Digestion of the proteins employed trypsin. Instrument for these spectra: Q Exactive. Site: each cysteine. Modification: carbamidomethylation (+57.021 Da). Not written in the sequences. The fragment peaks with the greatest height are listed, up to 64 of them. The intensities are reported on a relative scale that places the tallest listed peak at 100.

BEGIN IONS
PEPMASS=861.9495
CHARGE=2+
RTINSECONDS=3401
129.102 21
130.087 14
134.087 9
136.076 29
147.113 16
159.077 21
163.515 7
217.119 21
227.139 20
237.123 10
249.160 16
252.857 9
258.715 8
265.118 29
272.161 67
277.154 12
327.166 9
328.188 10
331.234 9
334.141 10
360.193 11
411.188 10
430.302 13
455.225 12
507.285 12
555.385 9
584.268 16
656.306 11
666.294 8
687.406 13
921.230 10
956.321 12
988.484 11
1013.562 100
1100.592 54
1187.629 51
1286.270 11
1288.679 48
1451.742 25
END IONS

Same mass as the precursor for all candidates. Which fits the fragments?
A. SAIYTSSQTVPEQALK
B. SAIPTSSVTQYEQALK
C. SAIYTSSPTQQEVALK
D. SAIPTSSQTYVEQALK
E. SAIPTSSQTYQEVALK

C. Matched fragment ions of the b and y series: 10 for A, 5 for B, 12 for C, 6 for D and 7 for E.

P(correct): 0.99
What each peak is: 129.102 y1-H2O | 130.087 y1-NH3 | 136.076 Imm-Y | 147.113 y1 | 159.077 b2 | 237.123 internal-YT-CO | 249.160 internal-IY-CO | 265.118 internal-YT | 272.161 b3 | 277.154 internal-IY | 327.166 internal-PTQ | 331.234 y3 | 430.302 y4 | 455.225 internal-PTQQ | 507.285 y9^2 | 584.268 internal-PTQQE | 687.406 y6 | 1013.562 y9 | 1100.592 y10 | 1187.629 y11 | 1288.679 y12 | 1451.742 y13